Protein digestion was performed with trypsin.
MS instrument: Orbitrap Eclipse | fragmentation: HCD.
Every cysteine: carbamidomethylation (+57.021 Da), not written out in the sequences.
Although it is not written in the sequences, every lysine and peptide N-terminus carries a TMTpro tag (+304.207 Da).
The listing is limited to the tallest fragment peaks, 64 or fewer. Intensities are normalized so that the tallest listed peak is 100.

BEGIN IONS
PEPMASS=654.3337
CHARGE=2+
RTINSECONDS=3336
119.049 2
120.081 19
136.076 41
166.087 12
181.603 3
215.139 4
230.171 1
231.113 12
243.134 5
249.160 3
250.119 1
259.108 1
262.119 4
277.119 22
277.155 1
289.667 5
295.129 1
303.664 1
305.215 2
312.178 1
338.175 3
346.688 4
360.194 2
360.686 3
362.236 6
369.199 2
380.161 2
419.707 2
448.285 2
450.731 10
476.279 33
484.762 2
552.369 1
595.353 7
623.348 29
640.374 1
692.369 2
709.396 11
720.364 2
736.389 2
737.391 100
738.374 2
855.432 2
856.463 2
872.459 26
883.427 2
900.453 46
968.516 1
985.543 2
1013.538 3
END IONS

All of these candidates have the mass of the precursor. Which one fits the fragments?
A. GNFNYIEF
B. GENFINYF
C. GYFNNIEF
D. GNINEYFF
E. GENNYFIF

A fits best. In terms of matched b and y ions, the counts are 8 for A, 2 for B, 5 for C, 3 for D and 2 for E.

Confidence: almost certain
Annotation:
120.081  imm(F)
136.076  imm(Y)
166.087  y1
215.139  internal-IE-CO
243.134  internal-IE
249.160  internal-YI-CO
262.119  internal-NF
277.119  y2-H2O
277.155  internal-YI
295.129  y2
305.215  whole tag
362.236  b1
448.285  a2
476.279  b2
595.353  a3
623.348  b3
709.396  a4
720.364  b4-NH3
737.391  b4
872.459  a5
883.427  b5-NH3
900.453  b5
985.543  a6
1013.538  b6